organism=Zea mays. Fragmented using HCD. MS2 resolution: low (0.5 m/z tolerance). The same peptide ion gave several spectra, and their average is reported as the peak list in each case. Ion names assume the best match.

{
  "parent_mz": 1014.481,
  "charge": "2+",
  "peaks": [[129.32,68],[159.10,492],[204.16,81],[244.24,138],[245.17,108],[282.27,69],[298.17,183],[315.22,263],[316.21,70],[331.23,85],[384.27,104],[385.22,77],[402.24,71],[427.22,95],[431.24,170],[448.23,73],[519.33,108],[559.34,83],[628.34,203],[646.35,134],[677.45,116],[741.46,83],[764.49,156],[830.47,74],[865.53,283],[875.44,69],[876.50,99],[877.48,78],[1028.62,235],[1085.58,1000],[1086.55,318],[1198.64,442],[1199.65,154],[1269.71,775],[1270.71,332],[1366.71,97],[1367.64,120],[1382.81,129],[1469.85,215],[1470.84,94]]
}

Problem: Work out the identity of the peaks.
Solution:
244.24: y2
331.23: y3
519.33: y5
677.45: y7
764.49: y8
865.53: y9
1028.62: y10
1085.58: y11
1198.64: y12
1269.71: y13
1382.81: y14
1469.85: y15
245.17: b2
431.24: b3
559.34: b4
646.35: b5
830.47: b7
129.32: y1-H2O
628.34: b5-H2O
741.46: b6-H2O
159.10: Imm-W
1086.55: y11 13C
1199.65: y12 13C
1270.71: y13 13C
1470.84: y15 13C

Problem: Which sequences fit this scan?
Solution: DEWQSIALGYTSGTTSSPK (confidence 99%)

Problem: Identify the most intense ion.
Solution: Ion y11 is the peak at m/z 1085.58: the last 11 residues (GYTSGTTSSPK), charge 1+.

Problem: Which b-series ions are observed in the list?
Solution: b2, b3, b4, b5 and b7.

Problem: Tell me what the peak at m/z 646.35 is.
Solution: The ion b5 accounts for m/z 646.35: the first 5 residues (DEWQS), charge 1+.

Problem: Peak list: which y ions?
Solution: y2, y3, y5, y7, y8, y9, y10, y11, y12, y13, y14 and y15.